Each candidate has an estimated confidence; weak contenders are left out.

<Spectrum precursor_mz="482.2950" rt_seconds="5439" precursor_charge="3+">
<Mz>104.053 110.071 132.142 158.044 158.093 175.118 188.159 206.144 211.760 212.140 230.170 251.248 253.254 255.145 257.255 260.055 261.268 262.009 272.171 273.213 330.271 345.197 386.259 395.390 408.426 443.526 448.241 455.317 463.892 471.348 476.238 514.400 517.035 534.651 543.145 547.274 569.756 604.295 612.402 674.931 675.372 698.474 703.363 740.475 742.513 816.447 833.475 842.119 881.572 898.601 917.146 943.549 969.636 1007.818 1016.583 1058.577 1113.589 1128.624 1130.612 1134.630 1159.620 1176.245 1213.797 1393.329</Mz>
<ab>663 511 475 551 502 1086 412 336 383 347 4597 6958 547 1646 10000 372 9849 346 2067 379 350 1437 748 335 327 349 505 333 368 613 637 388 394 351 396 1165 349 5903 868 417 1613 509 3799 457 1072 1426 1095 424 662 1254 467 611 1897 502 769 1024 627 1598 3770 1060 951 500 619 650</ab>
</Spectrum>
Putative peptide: (tmt)-DMAGVLK(tmt)PR 0.99
Modified residues: a TMT 6/10/11-plex tag on the N-terminus and a TMT 6/10/11-plex tag on K7
Elemental formula: C58[13C]8H115N15[15N]2O16S
Theoretical neutral mass: 1443.8637 Da
Share of listed intensity explained: 38%
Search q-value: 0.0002
Species: Mytilus galloprovincialis
Identified fragments:
  175.12 y1
  272.17 y2
  742.51 y4
  898.60 y6
  969.64 y7
  345.20 b1
  476.24 b2
  547.27 b3
  604.30 b4
  703.36 b5
  816.45 b6
  158.09 y1-NH3
  255.15 y2-NH3
  612.40 y3-NH3
  881.57 y6-NH3
  448.24 a2
  675.37 a5
  104.05 imm. M
  230.17 whole tag

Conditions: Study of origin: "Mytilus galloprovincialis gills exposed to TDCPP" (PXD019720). Material from Mytilus galloprovincialis was analysed. Sample details: run type: fraction series; material: gills; mixed conditions: control, solvent control (acetone) and TDCPP 10 µg/L at 7 and 28 days; extract: high pH reversed-phase peptide fraction; fraction: fraction 7. Cleaved with trypsin. Acquired on LTQ Orbitrap Elite.